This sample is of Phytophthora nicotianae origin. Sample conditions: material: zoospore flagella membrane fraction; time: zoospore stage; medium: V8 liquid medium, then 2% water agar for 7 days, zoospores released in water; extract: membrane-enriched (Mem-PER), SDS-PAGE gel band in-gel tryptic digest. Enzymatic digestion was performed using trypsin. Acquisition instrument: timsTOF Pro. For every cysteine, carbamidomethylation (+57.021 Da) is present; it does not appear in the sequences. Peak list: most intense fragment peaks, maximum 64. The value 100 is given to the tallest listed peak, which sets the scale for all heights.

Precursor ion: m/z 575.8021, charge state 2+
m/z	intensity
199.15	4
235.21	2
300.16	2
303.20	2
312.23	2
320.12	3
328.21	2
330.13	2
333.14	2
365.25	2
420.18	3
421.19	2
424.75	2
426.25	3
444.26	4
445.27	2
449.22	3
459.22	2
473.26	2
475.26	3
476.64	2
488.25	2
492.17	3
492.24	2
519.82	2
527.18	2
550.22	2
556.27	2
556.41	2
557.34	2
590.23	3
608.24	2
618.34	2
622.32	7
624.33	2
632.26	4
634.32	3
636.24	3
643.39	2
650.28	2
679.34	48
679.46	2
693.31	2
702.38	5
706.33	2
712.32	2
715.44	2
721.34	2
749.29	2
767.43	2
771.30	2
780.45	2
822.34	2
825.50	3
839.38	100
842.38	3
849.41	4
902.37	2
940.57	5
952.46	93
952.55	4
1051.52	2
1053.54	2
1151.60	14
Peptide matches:
#1 VVICGFGDVGK (0.99)
Error: +3.8 ppm | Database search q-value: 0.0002 | Neutral mass: 1149.590 Da | Stretches of unproven order: G7-D8, V9-K11
Marked peaks: y3 +VGK 303.20, y5 +GD 475.26, y6 +F 622.32, y7 +G 679.34, y8 +C 839.38, y9 +I 952.46, y10 +V 1051.52, b3 +VVI 312.23, y8-NH3 822.34